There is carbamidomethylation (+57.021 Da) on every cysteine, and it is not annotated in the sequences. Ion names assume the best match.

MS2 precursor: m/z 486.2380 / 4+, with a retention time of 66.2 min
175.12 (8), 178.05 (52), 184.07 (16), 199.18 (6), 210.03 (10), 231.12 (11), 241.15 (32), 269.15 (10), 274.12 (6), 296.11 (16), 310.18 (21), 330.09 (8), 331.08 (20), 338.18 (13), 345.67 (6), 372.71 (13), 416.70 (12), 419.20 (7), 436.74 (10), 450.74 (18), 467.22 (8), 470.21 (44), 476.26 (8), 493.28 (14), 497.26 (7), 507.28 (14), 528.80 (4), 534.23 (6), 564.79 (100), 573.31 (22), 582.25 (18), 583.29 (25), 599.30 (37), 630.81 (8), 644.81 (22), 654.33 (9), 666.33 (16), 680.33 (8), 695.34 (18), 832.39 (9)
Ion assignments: 310.18 [y(2)], 470.21 [y(3)], 583.29 [y(4)], 654.33 [y(5)], 419.20 [b(3)], 534.23 [b(4)], 345.67 [b(5)²⁺], 450.74 [b(7)²⁺], 507.28 [b(8)²⁺], 564.79 [b(9)²⁺], 644.81 [b(10)²⁺], 680.33 [b(11)²⁺], 274.12 [IC internal]
Possible identities: {"FRDDRPLIDCAICYK": "confident"}
Chemical formula: C84H132N24O25S2; Calculated monoisotopic mass: 1940.9237 Da; Precursor error: -0.4 ppm; Explained intensity: 41%; Bond coverage: 10 of 14; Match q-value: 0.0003; Protein match: Retinoic acid receptor responder protein 2 (LOC106590176, A0A1S3Q8W9); Taxon: Salmo salar; Observed mass: 1940.923 Da

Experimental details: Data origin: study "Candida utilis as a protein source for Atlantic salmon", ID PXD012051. The sample derives from Salmo salar. Conditions of this sample: material: blood plasma. Peptides were generated by digestion with trypsin. These spectra were measured on Q Exactive.